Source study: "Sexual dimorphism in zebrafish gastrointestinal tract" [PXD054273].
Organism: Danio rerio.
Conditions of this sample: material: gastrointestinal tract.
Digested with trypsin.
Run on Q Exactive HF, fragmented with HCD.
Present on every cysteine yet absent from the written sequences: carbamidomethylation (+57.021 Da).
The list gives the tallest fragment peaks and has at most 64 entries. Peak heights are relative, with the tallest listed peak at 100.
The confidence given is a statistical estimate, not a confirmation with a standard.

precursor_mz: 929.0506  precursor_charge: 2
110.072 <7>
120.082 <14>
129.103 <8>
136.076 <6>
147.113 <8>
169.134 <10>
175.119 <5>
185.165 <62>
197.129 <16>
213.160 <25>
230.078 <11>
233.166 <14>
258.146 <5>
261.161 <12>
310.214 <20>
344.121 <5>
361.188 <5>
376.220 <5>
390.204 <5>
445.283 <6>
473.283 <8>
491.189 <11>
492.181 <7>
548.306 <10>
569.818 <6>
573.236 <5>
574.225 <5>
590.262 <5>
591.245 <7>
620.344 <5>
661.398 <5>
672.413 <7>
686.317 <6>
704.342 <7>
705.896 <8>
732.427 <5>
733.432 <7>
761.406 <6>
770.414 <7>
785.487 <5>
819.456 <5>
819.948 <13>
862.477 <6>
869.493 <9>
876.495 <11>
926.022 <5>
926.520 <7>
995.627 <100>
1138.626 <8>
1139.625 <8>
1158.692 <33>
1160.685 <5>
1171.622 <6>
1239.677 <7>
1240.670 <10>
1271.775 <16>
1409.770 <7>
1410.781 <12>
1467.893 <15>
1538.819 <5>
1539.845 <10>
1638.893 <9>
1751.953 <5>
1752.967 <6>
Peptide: FLEPVLYPIISPIISR
How sure: very strong, 99%
Explained intensity: 36%; Cleavages seen: 7 of 15; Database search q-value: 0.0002; From protein: UPF0729 protein C18orf32 homolog (P0C8Y2); Measured neutral mass: 1856.087 Da
Fragment ions: {"y1": 175.119, "y7": 785.487, "y9": 995.627, "y10": 1158.692, "y11": 1271.775, "y13": 1467.893, "b2": 261.161, "b3": 390.204, "b7": 862.477, "a2": 233.166, "internal-PVL": 310.214, "imm F": 120.082, "imm Y": 136.076}